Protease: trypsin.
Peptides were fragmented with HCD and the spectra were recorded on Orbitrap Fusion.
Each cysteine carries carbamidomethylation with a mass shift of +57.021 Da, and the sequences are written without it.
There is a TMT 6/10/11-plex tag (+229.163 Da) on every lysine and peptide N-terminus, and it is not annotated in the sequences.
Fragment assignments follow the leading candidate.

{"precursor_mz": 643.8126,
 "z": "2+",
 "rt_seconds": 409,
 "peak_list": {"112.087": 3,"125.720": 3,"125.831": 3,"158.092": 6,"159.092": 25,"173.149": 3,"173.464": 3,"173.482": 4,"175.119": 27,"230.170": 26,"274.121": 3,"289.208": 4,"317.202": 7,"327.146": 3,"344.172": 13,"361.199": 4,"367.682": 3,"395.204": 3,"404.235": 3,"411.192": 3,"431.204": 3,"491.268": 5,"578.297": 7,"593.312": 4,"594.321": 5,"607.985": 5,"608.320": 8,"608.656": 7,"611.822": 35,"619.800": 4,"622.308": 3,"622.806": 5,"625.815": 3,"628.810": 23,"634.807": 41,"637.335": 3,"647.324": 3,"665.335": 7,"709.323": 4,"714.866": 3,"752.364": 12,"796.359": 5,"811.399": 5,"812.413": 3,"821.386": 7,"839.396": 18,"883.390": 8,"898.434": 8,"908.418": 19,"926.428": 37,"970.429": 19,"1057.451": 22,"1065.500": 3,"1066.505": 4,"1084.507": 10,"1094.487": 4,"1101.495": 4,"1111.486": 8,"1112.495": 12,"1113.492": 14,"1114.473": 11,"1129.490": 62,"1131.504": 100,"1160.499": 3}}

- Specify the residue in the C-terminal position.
  R = arginine.

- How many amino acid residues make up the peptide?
  A total of 10 residues.

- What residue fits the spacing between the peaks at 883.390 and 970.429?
  The distance between the peaks is 87.039, which fits the residue mass of serine (S), 87.032.

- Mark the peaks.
  * 175.119 = y1 +R
* 361.199 = y2 +W
* 709.323 = y6
* 796.359 = y7 +S
* 883.390 = y8 +S
* 970.429 = y9 +S
* 317.202 = b1 +S
* 404.235 = b2 +S
* 491.268 = b3 +S
* 578.297 = b4 +S
* 665.335 = b5 +S
* 752.364 = b6 +S
* 839.396 = b7 +S
* 926.428 = b8 +S
* 1112.495 = b9 +W
* 158.092 = y1-NH3
* 344.172 = y2-NH3
* 431.204 = y3-NH3
* 647.324 = b5-H2O
* 821.386 = b7-H2O
* 908.418 = b8-H2O
* 1094.487 = b9-H2O
* 289.208 = a1
* 637.335 = a5
* 811.399 = a7
* 898.434 = a8
* 1084.507 = a9
* 634.807 = precursor-H2O^2
* 274.121 = internal SW
* 112.087 = immonium R-NH3
* 159.092 = immonium W
* 230.170 = intact tag
* 1113.492 = b9 M+1

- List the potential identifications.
  * SSSSSSSSWR | secure, 99%

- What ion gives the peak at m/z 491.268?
  The signal at m/z 491.268 is annotated b3: the first 3 residues (SSS), charge 1+.